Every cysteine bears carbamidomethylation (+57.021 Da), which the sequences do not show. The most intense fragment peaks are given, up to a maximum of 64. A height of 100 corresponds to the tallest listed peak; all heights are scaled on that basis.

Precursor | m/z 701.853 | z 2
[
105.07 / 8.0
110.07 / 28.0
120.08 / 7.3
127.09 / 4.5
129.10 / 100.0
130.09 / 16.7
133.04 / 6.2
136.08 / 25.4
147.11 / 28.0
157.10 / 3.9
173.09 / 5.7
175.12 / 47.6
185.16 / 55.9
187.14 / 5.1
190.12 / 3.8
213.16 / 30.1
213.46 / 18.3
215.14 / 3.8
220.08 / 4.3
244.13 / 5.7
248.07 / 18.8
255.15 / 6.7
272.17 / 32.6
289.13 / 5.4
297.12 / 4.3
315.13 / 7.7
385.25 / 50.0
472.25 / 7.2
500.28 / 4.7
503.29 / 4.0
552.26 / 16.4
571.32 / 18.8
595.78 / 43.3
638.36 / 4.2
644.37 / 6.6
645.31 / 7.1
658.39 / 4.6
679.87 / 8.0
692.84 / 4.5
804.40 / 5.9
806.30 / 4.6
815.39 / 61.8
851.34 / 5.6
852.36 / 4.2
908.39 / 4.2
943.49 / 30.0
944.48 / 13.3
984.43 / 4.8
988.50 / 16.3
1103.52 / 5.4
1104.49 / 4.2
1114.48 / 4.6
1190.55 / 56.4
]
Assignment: LVSCKDEADIPR (0.99)
Modified residues: only the fixed ones | Molecular formula: C58H99N17O21S | Explained intensity: 59% | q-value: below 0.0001 | Protein match: STING ligand-binding domain-containing protein (DPMN_132243, A0A9D4FTH1) | Protein positions: 324-335 | Protein's organism: Dreissena polymorpha | Measured neutral mass: 1401.691 Da | Residues the ladder does not order: D6-E7
Peaks accounted for:
133.04  immonium C(cam)
175.12  y1
185.16  a2
213.16  b2
220.08  int. SC-28
244.13  int. KD
248.07  int. SC
255.15  y2-17
272.17  y2
289.13  int. CK
385.25  y3
472.25  y8^2
500.28  y4
552.26  y9^2
571.32  y5
595.78  y10^2
645.31  y11^2
692.84  prec-18^2
815.39  y7
943.49  y8
1103.52  y9
1190.55  y10

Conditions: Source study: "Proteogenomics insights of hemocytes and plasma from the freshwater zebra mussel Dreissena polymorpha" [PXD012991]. Biological source: Dreissena polymorpha. Proteins were cut into peptides with trypsin. The mass spectrometer was Q Exactive.